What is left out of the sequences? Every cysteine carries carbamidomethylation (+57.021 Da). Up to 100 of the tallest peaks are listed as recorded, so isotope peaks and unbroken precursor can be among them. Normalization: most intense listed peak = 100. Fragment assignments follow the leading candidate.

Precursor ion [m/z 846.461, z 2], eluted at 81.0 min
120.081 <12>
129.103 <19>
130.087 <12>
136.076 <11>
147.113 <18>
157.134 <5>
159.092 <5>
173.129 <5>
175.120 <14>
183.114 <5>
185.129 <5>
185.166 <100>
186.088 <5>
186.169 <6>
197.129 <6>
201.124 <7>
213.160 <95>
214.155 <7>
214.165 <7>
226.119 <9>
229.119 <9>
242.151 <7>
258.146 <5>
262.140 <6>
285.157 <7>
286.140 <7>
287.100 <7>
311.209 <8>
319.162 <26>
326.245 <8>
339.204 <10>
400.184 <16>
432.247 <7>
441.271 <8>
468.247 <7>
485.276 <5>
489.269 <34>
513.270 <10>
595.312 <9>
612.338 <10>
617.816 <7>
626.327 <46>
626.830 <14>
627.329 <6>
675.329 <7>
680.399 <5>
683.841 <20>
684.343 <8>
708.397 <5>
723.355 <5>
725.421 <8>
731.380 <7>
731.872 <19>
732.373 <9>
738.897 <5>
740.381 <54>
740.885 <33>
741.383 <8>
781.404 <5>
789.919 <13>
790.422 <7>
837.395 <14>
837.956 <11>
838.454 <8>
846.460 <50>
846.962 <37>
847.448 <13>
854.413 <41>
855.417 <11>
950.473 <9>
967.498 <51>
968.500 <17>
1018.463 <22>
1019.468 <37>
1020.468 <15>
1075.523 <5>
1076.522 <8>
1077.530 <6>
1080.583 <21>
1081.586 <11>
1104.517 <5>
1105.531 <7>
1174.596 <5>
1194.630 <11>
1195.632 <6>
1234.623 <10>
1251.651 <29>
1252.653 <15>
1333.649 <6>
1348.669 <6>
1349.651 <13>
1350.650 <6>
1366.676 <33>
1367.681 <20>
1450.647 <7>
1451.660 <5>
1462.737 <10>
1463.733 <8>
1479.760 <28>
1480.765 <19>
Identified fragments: 129.10 y1-H2O+; 130.09 y1-NH3+; 147.11 y1+; 185.17 a2+; 186.17 a2+ M+1; 201.12 int. LD-CO; 213.16 b2+; 214.17 b2+ M+1; 229.12 int. LD; 262.14 y2+; 285.16 int. GNL; 286.14 int. LDG; 287.10 int. DGN; 319.16 y3+; 326.25 b3+; 400.18 int. LDGN; 432.25 y4+; 441.27 b4+; 489.27 y5+; 595.31 b6-NH3+; 612.34 b6+; 617.82 y12-NH3++; 626.33 y6+; 627.33 y6+ M+1; 675.33 y13-NH3++; 683.84 y13++; 684.34 y13++ M+1; 708.40 b7-NH3+; 725.42 b7+; 731.38 y14-H2O++; 731.87 y14-NH3++; 732.37 y14-NH3++ M+1; 781.40 y15-NH3++; 789.92 y15++; 790.42 y15++ M+1; 837.40 y8-NH3+; 846.46 precursor++; 846.96 precursor++ M+1; 854.41 y8+; 855.42 y8+ M+1; 950.47 y9-NH3+; 967.50 y9+; 968.50 y9+ M+1; 1080.58 y10+; 1081.59 y10+ M+1; 1194.63 y11+; 1195.63 y11+ M+1; 1234.62 y12-NH3+; 1251.65 y12+; 1252.65 y12+ M+1; 1348.67 y13-H2O+; 1349.65 y13-NH3+; 1350.65 y13-NH3+ M+1; 1366.68 y13+; 1367.68 y13+ M+1; 1462.74 y14-NH3+; 1463.73 y14-NH3+ M+1; 1479.76 y14+; 1480.77 y14+ M+1
Sequence: LVLDGNLLNNHGLGDK [0.99]
PTMs: none
Share of listed intensity explained: 72%
Backbone bonds with an ion: 14 of 15
Order not fixed by the main ion series: none

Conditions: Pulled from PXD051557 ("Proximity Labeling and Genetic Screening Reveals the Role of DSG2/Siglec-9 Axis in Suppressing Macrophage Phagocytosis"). Sample: Homo sapiens. Experimental condition: strain: A375 melanoma cell line; material: cells; extract: streptavidin enrichment of biotinylated proteins. Proteins were proteolysed with trypsin. The instrument in this experiment was Q Exactive; ions were fragmented by HCD.